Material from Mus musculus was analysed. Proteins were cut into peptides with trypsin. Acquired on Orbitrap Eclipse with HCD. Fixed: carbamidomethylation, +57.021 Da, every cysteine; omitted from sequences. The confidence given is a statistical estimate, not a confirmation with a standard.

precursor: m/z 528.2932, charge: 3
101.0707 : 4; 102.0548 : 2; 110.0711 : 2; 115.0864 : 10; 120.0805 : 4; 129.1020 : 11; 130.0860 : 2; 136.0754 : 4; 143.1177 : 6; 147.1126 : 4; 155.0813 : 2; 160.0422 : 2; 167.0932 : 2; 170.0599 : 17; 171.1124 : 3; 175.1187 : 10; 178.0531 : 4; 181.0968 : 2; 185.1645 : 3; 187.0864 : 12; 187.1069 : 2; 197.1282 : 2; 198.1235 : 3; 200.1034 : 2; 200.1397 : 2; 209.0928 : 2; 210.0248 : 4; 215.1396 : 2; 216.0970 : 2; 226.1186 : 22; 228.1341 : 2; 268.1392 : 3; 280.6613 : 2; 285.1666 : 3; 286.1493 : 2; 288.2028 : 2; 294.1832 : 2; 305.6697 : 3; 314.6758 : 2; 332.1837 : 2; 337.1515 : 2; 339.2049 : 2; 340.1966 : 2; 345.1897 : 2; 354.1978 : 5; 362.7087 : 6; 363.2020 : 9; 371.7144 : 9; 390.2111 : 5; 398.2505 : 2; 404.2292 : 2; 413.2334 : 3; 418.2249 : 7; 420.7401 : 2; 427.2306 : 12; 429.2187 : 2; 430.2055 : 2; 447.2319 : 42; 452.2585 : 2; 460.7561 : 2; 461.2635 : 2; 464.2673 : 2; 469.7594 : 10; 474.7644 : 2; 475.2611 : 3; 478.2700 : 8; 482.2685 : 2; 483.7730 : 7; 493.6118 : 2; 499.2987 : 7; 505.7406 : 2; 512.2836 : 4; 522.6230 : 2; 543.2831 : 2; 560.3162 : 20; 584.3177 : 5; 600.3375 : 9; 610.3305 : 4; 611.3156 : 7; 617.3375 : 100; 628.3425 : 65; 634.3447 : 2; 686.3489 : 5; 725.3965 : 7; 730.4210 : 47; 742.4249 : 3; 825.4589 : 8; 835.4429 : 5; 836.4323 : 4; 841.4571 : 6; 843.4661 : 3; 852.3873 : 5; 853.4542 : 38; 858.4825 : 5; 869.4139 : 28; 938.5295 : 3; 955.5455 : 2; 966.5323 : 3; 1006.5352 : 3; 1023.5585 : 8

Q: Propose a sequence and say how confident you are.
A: QRLTEPQLGLGSQR
Reliability: 0.99

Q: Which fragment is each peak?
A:
a1	101.0707
imm(E)	102.0548
internal LG-CO	143.1177
internal LG	171.1124
y1	175.1187
internal LT-H2O	197.1282
internal PQ-CO	198.1235
internal LT	215.1396
internal SQ	216.0970
internal PQ	226.1186
internal GLG	228.1341
b2-NH3	268.1392
y5²⁺	280.6613
b2	285.1666
y2-NH3	286.1493
b5-H2O²⁺	305.6697
b5²⁺	314.6758
internal PQL	339.2049
b6-H2O²⁺	354.1978
b6²⁺	363.2020
y3	390.2111
b3	398.2505
b7-H2O²⁺	418.2249
y8-H2O²⁺	420.7401
b7²⁺	427.2306
y4-H2O	429.2187
y4-NH3	430.2055
y4	447.2319
y9-NH3²⁺	469.7594
b8-H2O²⁺	474.7644
b8-NH3²⁺	475.2611
y9²⁺	478.2700
b4-NH3	482.2685
b8²⁺	483.7730
b4	499.2987
b9²⁺	512.2836
prec-NH3³⁺	522.6230
y5	560.3162
b5-H2O	610.3305
b5-NH3	611.3156
y6	617.3375
b5	628.3425
b6	725.3965
y7	730.4210
a7	825.4589
b7-H2O	835.4429
b7-NH3	836.4323
y8-NH3	841.4571
b7	853.4542
y8	858.4825
b8	966.5323
b9-NH3	1006.5352
b9	1023.5585

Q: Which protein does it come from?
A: Stromal interaction molecule 1 (Stim1, P70302), residues 501 to 514.